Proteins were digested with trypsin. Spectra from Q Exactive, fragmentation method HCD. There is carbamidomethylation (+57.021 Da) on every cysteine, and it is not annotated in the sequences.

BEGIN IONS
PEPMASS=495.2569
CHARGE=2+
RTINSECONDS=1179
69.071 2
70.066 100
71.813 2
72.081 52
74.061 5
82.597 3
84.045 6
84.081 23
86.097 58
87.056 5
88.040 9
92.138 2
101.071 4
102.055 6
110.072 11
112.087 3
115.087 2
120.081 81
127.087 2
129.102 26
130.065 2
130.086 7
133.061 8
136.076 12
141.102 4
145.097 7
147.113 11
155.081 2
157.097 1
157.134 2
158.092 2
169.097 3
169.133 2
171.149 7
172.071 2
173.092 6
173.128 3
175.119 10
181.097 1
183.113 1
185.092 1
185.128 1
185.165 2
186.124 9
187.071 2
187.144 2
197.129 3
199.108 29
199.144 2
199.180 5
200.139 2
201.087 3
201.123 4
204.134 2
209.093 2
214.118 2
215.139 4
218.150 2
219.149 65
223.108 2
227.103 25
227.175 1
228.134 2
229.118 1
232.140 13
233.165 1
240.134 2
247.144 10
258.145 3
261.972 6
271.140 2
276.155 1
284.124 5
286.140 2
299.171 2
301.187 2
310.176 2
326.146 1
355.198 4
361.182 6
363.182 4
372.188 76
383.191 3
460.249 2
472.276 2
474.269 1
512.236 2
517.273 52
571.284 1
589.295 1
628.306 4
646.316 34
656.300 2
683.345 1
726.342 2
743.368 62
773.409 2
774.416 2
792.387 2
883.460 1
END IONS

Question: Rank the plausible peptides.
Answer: FVPEGVEGR - very strong, 99%

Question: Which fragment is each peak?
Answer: 70.066 = Imm-P, 72.081 = Imm-V, 84.045 = Imm-E-H2O, 102.055 = Imm-E, 112.087 = Imm-R-NH3, 120.081 = Imm-F, 129.102 = GV-CO internal, 157.097 = GV internal, 158.092 = y1-NH3+, 169.133 = VP-CO internal, 175.119 = y1+, 187.071 = EG internal, 197.129 = VP internal, 199.108 = PE-CO internal, 201.123 = VE-CO internal, 209.093 = PE-H2O internal, 219.149 = a2+, 227.103 = PE internal, 229.118 = VE internal, 232.140 = y2+, 247.144 = b2+, 284.124 = PEG internal, 286.140 = EGV internal, 361.182 = y3+, 363.182 = y7-H2O++, 372.188 = y7++, 383.191 = VPEG internal, 460.249 = y4+, 512.236 = PEGVE internal, 517.273 = y5+, 628.306 = y6-H2O+, 646.316 = y6+, 726.342 = y7-NH3+, 743.368 = y7+

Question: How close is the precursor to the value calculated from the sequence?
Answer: theoretical_mz=495.2562; error=+1.5 ppm.

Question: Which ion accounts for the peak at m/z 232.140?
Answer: The peak at m/z 232.140 is y2+: the last 2 residues (GR), charge 1+.

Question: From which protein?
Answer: Inosine-5'-monophosphate dehydrogenase (guaB, B5Y6U0, Coprothermobacter proteolyticus), residues 409 to 417.

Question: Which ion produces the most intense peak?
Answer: m/z 70.066 is Imm-P: the immonium ion of proline.